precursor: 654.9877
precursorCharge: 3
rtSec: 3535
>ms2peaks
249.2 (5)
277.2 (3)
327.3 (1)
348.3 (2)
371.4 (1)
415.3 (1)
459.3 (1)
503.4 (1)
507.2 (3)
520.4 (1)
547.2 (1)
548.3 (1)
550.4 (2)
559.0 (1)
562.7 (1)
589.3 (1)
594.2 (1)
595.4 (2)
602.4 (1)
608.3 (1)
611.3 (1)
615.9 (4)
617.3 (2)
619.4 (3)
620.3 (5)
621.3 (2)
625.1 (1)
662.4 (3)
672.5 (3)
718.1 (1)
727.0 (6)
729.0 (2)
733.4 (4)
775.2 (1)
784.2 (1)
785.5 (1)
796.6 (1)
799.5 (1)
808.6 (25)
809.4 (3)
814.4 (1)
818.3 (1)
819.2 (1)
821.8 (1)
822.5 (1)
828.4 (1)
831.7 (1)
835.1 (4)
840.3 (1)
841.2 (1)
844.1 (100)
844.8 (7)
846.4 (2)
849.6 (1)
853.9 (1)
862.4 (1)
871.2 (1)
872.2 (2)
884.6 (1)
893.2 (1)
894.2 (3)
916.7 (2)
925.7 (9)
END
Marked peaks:
y4 507.2
y5 620.3
y6 733.4
y13++ 727.0
y14++ 808.6
y15++ 844.1
y16++ 925.7
b2 277.2
b5 662.4
b11++ 615.9
b12++ 672.5
a2 249.2
y5 isotope 621.3
Top hit: LYAYEPADTALLLDNMK with a sodium ion in place of a proton (+21.982 Da); the site is not settled (prob. 0.90)
Protein's organism: Homo sapiens; Neutral mass: 1961.941 Da

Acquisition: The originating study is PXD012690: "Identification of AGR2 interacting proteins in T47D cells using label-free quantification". Sample from Homo sapiens. The study identifies proteins interacting with the ER protein disulfide isomerase AGR2 in T47D breast cancer cells. Lysates from DSP-crosslinked or non-crosslinked cells were pulled down with the AGR2-specific peptide aptamer E7 or the nonspecific control peptide F4. Eluates were analysed by label-free quantification LC-MS/MS in four technical injections each. Recorded for this sample: strain: T47D; material: cell lysate pull-down eluate; medium: DMEM high glucose with 10% fetal bovine serum. Proteins were subjected to digestion with trypsin. Instrument and fragmentation method: LTQ Orbitrap Velos, CID. Low-resolution MS/MS; allow 0.5 m/z on fragment masses.